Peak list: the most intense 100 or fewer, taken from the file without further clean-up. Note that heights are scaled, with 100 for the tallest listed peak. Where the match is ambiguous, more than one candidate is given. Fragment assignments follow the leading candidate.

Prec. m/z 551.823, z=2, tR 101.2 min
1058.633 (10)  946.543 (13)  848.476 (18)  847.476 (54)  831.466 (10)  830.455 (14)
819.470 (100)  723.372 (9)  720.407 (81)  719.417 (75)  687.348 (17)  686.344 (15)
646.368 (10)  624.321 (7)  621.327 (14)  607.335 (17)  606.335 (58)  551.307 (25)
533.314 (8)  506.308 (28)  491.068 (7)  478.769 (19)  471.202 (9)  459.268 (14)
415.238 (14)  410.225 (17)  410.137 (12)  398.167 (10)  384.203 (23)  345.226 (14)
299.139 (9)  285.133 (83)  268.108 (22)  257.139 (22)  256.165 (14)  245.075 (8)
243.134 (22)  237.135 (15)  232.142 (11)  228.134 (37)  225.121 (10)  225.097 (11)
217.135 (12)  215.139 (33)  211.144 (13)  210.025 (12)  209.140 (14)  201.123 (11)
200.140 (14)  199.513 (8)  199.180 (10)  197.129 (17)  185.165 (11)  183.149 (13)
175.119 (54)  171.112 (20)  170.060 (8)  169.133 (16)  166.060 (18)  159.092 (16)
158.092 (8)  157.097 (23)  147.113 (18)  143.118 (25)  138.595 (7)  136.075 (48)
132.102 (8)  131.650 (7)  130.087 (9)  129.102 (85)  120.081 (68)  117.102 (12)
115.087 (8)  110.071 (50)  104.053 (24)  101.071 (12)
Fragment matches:
175.119 → y1
345.226 → y3
459.268 → y4
606.335 → y5
719.417 → y6
847.476 → y7
946.543 → y8
157.097 → b2
256.165 → b3
158.092 → y1-NH3
830.455 → y7-NH3
129.102 → a2
101.071 → imm(Q)
120.081 → imm(F)
607.335 → y5 isotope
831.466 → y7-NH3 isotope
848.476 → y7 isotope
Ranked matches:
* GVVQLFNAVR (0.99)
Monoisotopic mass: 1101.6295 Da; Bond coverage: 7 of 9; Measured neutral mass: 1101.631 Da

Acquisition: This one is from Dreissena rostriformis bugensis. Experimental condition: material: digestive gland. The enzyme used for digestion was trypsin. Instrument for these spectra: Q Exactive HF-X.